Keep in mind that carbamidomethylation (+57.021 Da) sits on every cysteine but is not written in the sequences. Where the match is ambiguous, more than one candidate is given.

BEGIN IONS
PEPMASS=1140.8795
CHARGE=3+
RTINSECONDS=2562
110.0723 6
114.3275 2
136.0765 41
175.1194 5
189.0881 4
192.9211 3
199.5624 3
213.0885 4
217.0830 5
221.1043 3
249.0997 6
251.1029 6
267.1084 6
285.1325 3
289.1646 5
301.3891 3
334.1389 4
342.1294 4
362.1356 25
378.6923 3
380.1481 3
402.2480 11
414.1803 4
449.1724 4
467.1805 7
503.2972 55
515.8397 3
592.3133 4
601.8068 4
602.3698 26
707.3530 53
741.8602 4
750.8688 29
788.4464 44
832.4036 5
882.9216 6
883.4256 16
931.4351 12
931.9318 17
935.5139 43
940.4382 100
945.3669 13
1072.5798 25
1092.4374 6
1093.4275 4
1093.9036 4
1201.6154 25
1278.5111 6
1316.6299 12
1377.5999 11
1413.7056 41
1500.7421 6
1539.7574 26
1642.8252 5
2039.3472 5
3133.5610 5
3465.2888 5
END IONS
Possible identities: {"(carb)-QDQLALDLLSWSKDTYSPDEHFWVTLNR": "90%"}
Modifications: carbamylation on the N-terminus | Elemental formula: C154H226N40O49 | Calculated monoisotopic mass: 3419.6422 Da | Protein's organism: Homo sapiens | Residues whose order the peaks leave open: Q1-S12
Fragment matches: 110.0723 = immonium H | 136.0765 = immonium Y | 175.1194 = y1 | 189.0881 = internal DT-CO | 213.0885 = internal PD | 217.0830 = internal DT | 249.0997 = internal EH-H2O | 251.1029 = internal YS | 267.1084 = internal EH | 289.1646 = y2 | 342.1294 = internal PDE | 362.1356 = internal DTY-H2O | 380.1481 = internal DTY | 402.2480 = y3 | 414.1803 = internal EHF | 467.1805 = internal DTYS | 503.2972 = y4 | 592.3133 = y9-H2O++ | 602.3698 = y5 | 707.3530 = y11++ | 741.8602 = y12-H2O++ | 750.8688 = y12++ | 788.4464 = y6 | 832.4036 = y13++ | 882.9216 = y14++ | 931.4351 = y15-H2O++ | 931.9318 = y15-NH3++ | 935.5139 = y7 | 940.4382 = y15++ | 1072.5798 = y8 | 1201.6154 = y9 | 1316.6299 = y10 | 1413.7056 = b12 | 1500.7421 = y12

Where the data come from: The sample was taken from Homo sapiens. Fragmentation was carried out by HCD.